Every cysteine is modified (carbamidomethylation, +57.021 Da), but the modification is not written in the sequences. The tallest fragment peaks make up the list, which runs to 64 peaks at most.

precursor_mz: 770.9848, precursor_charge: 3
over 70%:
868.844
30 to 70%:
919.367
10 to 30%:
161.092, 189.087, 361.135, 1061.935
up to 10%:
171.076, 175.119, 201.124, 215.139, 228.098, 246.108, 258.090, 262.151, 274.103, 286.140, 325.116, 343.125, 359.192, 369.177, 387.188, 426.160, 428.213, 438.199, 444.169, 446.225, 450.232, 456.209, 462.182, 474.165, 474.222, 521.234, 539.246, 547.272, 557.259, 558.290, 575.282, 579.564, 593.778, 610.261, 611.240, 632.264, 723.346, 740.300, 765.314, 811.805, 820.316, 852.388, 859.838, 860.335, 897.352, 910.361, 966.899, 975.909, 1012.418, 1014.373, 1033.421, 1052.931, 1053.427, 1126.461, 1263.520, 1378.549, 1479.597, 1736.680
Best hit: STGDITPCTDHNCEICSTSR
Est. probability: 99%
Molecular formula: C88H143N29O38S3 | Monoisotopic mass: 2309.9311 Da | Error: +0.6 ppm | Explained intensity: 89% | Bond coverage: 17 of 19 | Protein: High cysteine membrane protein Group 5 (GL50803_0016716, A8BE83) | Organism: Giardia intestinalis | Order not fixed by the main ion series: S1-T2, S17-T18
Assignments: a2 (161.092); b2-18 (171.076); y1 (175.119); b2 (189.087); IT internal (215.139); b3-18 (228.098); b3 (246.108); PC internal (258.090); y2 (262.151); TGD internal (274.103); GDI internal (286.140); b4-18 (343.125); b4 (361.135); TGDI internal (387.188); a5 (446.225); y4 (450.232); b5-18 (456.209); PCTD internal (474.165); b5 (474.222); b6-18 (557.259); y5 (610.261); y10^2+ (632.264); y6 (723.346); y12^2+ (740.300); precursor-17^3+ (765.314); y13-17^2+ (811.805); y13^2+ (820.316); y7 (852.388); y14-18^2+ (859.838); y14-17^2+ (860.335); y14^2+ (868.844); y15-18^2+ (910.361); y15^2+ (919.367); y16-18^2+ (966.899); y16^2+ (975.909); y8 (1012.418); y17^2+ (1033.421); y18-18^2+ (1052.931); y18-17^2+ (1053.427); y18^2+ (1061.935); y9 (1126.461); y10 (1263.520); y11 (1378.549); y12 (1479.597); y14 (1736.680)

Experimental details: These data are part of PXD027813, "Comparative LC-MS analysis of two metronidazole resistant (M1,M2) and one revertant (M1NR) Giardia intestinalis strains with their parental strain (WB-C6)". This one is from Giardia lamblia ATCC 50803. Trophozoites grown to 80% confluence in TYI-S-33, PBS-washed pellets lysed in octyl glucopyranoside/6 M urea, reduced, alkylated, on-filter trypsin digest; label-free 150 min C18 reversed-phase gradient on Q Exactive Plus Orbitrap. Sample conditions: material: trophozoite cells; medium: TYI-S-33; strain: WB-C6; genotype: parental, metronidazole sensitive. Proteins were digested with trypsin. These are HCD spectra acquired on Q Exactive Plus.